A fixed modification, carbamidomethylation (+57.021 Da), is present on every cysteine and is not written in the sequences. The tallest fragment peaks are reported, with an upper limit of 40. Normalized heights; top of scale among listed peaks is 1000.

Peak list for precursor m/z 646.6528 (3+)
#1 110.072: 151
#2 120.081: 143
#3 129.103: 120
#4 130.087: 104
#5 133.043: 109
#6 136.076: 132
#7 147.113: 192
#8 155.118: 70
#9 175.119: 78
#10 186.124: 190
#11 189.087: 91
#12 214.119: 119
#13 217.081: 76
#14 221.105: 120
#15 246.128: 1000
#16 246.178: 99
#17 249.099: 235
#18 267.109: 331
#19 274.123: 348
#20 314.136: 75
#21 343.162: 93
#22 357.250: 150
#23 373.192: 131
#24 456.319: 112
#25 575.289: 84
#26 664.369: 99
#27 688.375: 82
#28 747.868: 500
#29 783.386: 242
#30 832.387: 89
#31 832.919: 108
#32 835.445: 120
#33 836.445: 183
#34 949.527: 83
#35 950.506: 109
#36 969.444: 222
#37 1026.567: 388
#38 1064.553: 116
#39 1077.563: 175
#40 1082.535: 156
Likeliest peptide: CIVAPDTVIHCEGEPIK, probability 0.99
Calculated monoisotopic mass: 1936.9387 Da
Error: -1.1 ppm
Bonds covered: 8 of 16
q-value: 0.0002
Termini: one end was not made by the enzyme
Assignments: y1 +K = 147.113, y3 +PI = 357.250, y7 = 832.387, y8 +H = 969.444, y9 +I = 1082.535, y13^2 = 747.868, y14^2 +A = 783.386, y15^2 +V = 832.919, b2 +CI = 274.123, b3 +V = 373.192, y1-H2O = 129.103, y1-NH3 = 130.087, a1 = 133.043, a2 = 246.128, int DT-CO = 189.087, int DT = 217.081, int PDT = 314.136, imm. H = 110.072

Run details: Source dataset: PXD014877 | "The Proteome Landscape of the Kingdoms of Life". The digesting enzyme was trypsin. Mass spectrometer Q Exactive, fragmentation HCD.